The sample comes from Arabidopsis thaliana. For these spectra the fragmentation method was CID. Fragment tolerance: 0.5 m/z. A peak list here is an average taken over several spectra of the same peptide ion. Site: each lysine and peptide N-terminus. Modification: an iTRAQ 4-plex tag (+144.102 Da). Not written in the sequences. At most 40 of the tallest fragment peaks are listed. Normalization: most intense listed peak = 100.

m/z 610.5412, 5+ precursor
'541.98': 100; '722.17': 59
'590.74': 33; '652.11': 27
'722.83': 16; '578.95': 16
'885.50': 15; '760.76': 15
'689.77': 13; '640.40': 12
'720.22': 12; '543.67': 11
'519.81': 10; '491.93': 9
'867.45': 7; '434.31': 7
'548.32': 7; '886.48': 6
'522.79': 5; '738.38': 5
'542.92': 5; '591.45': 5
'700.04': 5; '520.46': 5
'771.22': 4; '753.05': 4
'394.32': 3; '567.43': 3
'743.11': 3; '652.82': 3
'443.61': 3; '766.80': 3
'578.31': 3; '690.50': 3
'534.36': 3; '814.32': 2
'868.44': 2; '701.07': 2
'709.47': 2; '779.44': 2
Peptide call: YSEITFPILAPDPATNKDVHFLK
Match confidence: fairly high, 90%
Chemical formula: C135[13C]9H222N31[15N]3O38
Share of listed intensity explained: 38%
Bonds covered: 6 of 22
Protein match: Cytochrome f (petA, P56771)
Position in protein: 158-180
Protein's organism: Arabidopsis thaliana
Identified fragments:
mz,ion
722.17,y17^3+
590.74,y13^3+
652.11,y15^3+
689.77,y16^3+
640.40,b10^2+
491.93,b7^2+
867.45,b6-18
738.38,b5
534.36,y3-17
868.44,b6-18 iso1
779.44,y11^2+